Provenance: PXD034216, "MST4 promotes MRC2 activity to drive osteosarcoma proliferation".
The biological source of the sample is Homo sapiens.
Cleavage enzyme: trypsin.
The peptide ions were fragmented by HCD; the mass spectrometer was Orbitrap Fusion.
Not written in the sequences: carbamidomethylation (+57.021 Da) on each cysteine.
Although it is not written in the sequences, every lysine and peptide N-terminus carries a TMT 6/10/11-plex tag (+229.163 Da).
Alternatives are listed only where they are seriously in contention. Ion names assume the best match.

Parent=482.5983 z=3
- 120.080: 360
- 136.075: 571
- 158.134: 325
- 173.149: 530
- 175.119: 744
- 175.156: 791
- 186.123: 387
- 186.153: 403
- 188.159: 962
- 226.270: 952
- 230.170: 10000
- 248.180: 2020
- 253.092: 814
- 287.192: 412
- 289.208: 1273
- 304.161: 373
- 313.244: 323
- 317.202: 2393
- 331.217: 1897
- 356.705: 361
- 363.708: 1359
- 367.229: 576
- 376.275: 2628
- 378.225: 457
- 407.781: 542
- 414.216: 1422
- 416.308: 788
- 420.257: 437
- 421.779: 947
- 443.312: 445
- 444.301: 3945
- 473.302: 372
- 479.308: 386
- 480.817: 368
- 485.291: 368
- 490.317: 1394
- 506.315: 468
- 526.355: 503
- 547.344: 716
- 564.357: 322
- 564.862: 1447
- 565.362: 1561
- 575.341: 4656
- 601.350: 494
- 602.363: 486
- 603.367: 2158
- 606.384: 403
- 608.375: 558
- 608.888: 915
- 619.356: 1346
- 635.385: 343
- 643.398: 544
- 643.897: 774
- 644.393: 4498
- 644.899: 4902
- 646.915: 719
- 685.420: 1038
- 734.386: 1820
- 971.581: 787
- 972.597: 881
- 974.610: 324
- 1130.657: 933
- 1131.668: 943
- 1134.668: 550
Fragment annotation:
230.170: whole tag
575.341: b3+
444.301: b2+
376.275: y1+
331.217: b1+
734.386: y4+
414.216: b5++
490.317: y2+
619.356: y3+
416.308: a2+
547.344: a3+
601.350: y3-H2O+
356.705: b4++
Rank 1: TIMHDENK
P(correct): 99%
Close rivals: none in contention
Monoisotopic mass: 1444.7750 Da | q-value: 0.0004 | From protein: Dedicator of cytokinesis protein 1 (DOCK1, Q14185) | Residues: 1186-1193 | Residues whose order the peaks leave open: none